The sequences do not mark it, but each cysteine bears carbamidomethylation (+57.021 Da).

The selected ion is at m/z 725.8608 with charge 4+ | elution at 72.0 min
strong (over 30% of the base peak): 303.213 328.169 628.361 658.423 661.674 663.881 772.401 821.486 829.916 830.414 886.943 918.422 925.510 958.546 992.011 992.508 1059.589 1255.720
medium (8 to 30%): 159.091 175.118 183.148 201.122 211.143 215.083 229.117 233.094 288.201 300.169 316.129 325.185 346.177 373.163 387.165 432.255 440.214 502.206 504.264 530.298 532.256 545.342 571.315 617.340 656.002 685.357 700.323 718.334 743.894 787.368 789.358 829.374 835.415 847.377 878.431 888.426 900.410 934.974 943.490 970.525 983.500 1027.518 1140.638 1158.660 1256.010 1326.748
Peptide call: MTLWWEAPLNDGCAPVTHYIIEKR
Confidence: 99%
PTMs: only the fixed ones; Theoretical neutral mass: 2899.4149 Da; Precursor error: -0.3 ppm; Cleavages seen: 22 of 23; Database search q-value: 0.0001; Protein's organism: Mus musculus; Precursor neutral mass: 2899.414 Da; Residues the ladder does not order: M1-T2
Assigned peaks: 628.361 [y10++]; 886.943 [y15++]; 1255.720 [y10+]; 772.401 [y13++]; 992.508 [y17++ M+1]; 830.414 [y14++ M+1]; 821.486 [y6+]; 992.011 [y17++]; 829.916 [y14++]; 663.881 [y11++]; 303.213 [y2+]; 958.546 [y7+]; 1059.589 [y8+]; 661.674 [y17+++]; 328.169 [b3-H2O+]; 658.423 [y5+]; 918.422 [b7+]; 183.148 [int PL-CO]; 878.431 [y15-NH3++]; 983.500 [y17-NH3++]; 943.490 [y16++]; 440.214 [int PLND]; 201.122 [int VT]; 743.894 [y12++]; 159.091 [imm W]; 175.118 [y1+]; 545.342 [y4+]; 847.377 [b6+]; 215.083 [b2-H2O+]; 718.334 [b5+]; 325.185 [int PLN]; 900.410 [b7-H2O+]; 532.256 [b4+]; 1027.518 [y18++]; 530.298 [y8++]; 1326.748 [y11+]; 316.129 [int WE]; 211.143 [int PL]; 346.177 [b3+]; 1158.660 [y9+]; 300.169 [int LW]; 387.165 [int WEA]; 504.264 [a4+]; 373.163 [int WW]; 432.255 [y3+]; 685.357 [y18+++]; 233.094 [b2+]; 502.206 [int WWE]; 829.374 [b6-H2O+]; 700.323 [b5-H2O+]; 934.974 [y16-NH3++]; 571.315 [y9-NH3++]; 1140.638 [y9-H2O+]

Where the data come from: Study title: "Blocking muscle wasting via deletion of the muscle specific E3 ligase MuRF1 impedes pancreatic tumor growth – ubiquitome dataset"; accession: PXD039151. Taxon: Mus musculus. Experimental condition: material: tibialis anterior muscle (pooled); extract: diGly (K-ε-GG) ubiquitin remnant peptide enrichment. The protein sample was treated with trypsin for digestion. How were the spectra acquired? On Orbitrap Fusion Lumos, using HCD.